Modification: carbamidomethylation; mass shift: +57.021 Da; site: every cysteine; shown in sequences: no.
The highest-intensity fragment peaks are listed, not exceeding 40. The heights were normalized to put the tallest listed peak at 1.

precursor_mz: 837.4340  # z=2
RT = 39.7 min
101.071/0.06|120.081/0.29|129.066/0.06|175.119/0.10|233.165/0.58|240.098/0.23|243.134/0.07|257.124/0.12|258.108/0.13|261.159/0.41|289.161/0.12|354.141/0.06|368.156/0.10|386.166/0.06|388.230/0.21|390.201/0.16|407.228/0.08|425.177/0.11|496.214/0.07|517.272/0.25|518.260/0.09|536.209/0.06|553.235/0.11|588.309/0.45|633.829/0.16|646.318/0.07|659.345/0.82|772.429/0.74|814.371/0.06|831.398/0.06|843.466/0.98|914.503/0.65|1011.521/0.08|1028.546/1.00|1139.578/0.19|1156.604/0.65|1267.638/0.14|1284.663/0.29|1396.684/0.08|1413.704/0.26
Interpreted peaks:
- y1, 175.12
- y2, 289.16
- y3, 388.23
- y4, 517.27
- y5, 588.31
- y6, 659.35
- y7, 772.43
- y8, 843.47
- y9, 914.50
- y10, 1028.55
- y11, 1156.60
- y12, 1284.66
- y13, 1413.70
- b2, 261.16
- b3, 390.20
- b4, 518.26
- b5, 646.32
- b7, 831.40
- y10-NH3, 1011.52
- y12-NH3, 1267.64
- y12-H2O++, 633.83
- y13-NH3, 1396.68
- b7-NH3, 814.37
- b11-H2O, 1139.58
- a2, 233.17
- int. EQ-H2O, 240.10
- int. LE, 243.13
- int. QQ, 257.12
- int. EQ, 258.11
- int. EQQ-H2O, 368.16
- int. EQQ, 386.17
- imm. Q, 101.07
- imm. F, 120.08
Match: FLEQQNAALAAEVNR [almost certain, 99%]
Elemental formula: C72H116N22O24
Error: +0.1 ppm
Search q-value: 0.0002
Protein match: Desmin (DES, P17661)
Position in protein: 128-142
Observed mass: 1672.853 Da
Stretches of unproven order: F1-L2

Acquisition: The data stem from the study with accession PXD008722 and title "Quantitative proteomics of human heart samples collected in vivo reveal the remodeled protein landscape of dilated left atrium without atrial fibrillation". The biological material was derived from Homo sapiens. Recorded for this sample: material: right atrium biopsy; clinical group: mitral valve regurgitation; fraction: 1. Cleaved with trypsin. The peptide ions were fragmented by HCD; the mass spectrometer was Q Exactive.